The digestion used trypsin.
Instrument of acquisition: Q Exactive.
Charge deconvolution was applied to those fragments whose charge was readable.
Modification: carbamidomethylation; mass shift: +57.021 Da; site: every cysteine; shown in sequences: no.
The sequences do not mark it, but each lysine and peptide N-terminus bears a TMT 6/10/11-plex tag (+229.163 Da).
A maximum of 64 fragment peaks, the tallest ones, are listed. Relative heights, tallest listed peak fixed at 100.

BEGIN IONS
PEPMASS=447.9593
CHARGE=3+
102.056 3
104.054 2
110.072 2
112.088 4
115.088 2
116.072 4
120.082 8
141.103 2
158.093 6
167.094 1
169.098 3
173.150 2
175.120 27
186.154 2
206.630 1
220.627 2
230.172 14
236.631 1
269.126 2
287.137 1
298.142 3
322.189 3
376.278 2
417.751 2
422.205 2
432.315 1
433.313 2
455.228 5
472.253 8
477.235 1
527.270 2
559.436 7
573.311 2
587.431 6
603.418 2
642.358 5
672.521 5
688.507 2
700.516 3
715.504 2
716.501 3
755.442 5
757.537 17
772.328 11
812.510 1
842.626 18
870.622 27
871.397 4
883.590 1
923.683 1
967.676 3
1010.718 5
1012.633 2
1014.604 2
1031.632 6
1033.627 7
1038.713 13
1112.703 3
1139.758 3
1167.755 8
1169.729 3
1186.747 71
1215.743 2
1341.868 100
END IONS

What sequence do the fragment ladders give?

At charge 3+, a precursor m/z of 447.9593 gives a neutral mass of 1340.856 Da.

Reading the y ions from the C-terminus, with water plus a proton (19.018) as the start:
y1 175.120: +156.102 = R
y 472.253: +297.133 = an open gap
y 642.358: +170.105 = a gap, perhaps A + V, or G + L/I
y 755.442: +113.084 = L/I
The last y ion falls 586.42 short of MH+, which corresponds to K(+229.16) with the terminal +229.16

b ions in order from the N-terminus, measured from a proton (1.007):
b1 587.431: +586.424 = K(+229.16) with the terminal +229.16
b2 700.516: +113.085 = L/I
b3 757.537: +57.021 = G
b4 870.622: +113.085 = L/I
b5 967.676: +97.054 = P
b6 1038.713: +71.037 = A
b7 1167.755: +129.042 = E
MH+ - H2O - last b ion: 156.10 = R

The match is the peptide KLGLPAER. Its calculated mass is 1340.855 Da. The steps do not tell L from I, so the letters chosen there are not shown by the ladders.

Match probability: 0.99
Ions assigned: 102.06 is imm E; 112.09 is imm R-NH3; 158.09 is y1-NH3+; 175.12 is y1+; 230.17 is intact tag; 236.63 is y4++; 287.14 is y2-NH3+; 298.14 is int(PAE); 455.23 is y4-NH3+; 472.25 is y4+; 559.44 is a1+; 587.43 is b1+; 642.36 is y6+; 672.52 is a2+; 700.52 is b2+; 755.44 is y7+; 757.54 is b3+; 842.63 is a4+; 870.62 is b4+; 967.68 is b5+; 1010.72 is a6+; 1038.71 is b6+; 1139.76 is a7+; 1167.76 is b7+; 1341.87 is p+